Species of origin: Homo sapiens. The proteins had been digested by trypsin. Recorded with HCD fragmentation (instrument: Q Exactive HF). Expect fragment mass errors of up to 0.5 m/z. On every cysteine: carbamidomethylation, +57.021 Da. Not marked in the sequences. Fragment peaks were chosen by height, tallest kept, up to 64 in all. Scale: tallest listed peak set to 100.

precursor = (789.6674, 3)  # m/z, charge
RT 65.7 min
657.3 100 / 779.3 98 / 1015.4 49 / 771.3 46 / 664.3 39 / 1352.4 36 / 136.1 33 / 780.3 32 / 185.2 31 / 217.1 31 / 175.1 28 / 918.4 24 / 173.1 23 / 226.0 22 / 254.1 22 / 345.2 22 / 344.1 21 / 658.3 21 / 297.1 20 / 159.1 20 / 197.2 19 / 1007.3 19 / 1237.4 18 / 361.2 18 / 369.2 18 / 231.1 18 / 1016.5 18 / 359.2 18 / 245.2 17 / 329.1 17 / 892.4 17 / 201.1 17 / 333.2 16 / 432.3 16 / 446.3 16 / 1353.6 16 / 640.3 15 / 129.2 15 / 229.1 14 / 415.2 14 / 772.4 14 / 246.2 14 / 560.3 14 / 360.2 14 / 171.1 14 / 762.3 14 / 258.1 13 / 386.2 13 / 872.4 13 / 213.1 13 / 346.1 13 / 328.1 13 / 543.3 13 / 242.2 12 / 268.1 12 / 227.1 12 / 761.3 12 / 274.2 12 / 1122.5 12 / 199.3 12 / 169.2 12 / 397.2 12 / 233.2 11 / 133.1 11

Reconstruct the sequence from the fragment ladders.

Precursor m/z 789.6674, charge 3+, neutral mass 2365.980 Da.

y series, reading in from the C-terminus, initial value water plus a proton (19.018):
y1 175.1: +156.1 = R
y2 361.2: +186.1 = W
y3 432.3: +71.1 = A
y4 560.3: +128.0 = K/Q
y5 657.3: +97.0 = P
y6 771.3: +114.0 = N
y7 918.4: +147.1 = F
y8 1015.4: +97.0 = P
Subtract the last y ion from the whole peptide (MH+): 1351.6 = a gap (residues unknown)

b series, read from the N-terminus, starting from a proton (1.007):
b 664.3: +663.3 = a gap (residues unknown)
b 779.3: +115.0 = D
b 892.4: +113.1 = L/I
b 1007.3: +114.9 = D
b 1122.5: +115.2 = D
b 1237.4: +114.9 = D
b 1352.4: +115.0 = D

Combined: <gap 663.3>DLDDDDPFNP(K/Q)AWR. These steps give only the mass of each gap. Leu and Ile weigh the same, so both are written L.

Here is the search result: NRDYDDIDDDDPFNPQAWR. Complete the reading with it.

663.3 = NRDYD (calculated 663.261)
The peptide's calculated mass is 2365.984 Da.

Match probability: 99%
Fragment annotation: {"y5": 657.3, "b6": 779.3, "y8": 1015.4, "y6": 771.3, "b5": 664.3, "b11": 1352.4, "imm Y": 136.1, "b6 iso1": 780.3, "y1": 175.1, "y7": 918.4, "b2-NH3": 254.1, "y2-NH3": 344.1, "y5 iso1": 658.3, "imm W": 159.1, "b8": 1007.3, "b10": 1237.4, "y2": 361.2, "y8 iso1": 1016.5, "y5++": 329.1, "b7": 892.4, "y3": 432.3, "y3-NH3": 415.2, "y6 iso1": 772.4, "y4": 560.3, "b6-NH3": 762.3, "b3 or y6++": 386.2, "b6-H2O": 761.3, "b9": 1122.5}